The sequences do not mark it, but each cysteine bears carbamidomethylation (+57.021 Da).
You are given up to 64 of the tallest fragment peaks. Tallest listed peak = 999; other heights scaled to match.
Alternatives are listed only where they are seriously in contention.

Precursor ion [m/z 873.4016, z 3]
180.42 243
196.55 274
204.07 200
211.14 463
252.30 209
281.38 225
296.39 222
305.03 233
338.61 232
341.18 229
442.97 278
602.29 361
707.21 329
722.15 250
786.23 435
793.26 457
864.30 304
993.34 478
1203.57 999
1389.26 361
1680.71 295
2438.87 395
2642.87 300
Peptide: QCTDCGAAEPLLVPGDLTDEETVK, 0.60 / other, 0.40
Fragment ions:
y11 2+	602.29
b7	793.26
b8	864.30
b9	993.34
y11	1203.57

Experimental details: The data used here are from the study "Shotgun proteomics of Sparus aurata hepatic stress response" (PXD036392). Derived from Sparus aurata. Sample conditions: material: liver; trial: net handling; time: 45 days. Digest: trypsin. Source instrument: Q Exactive.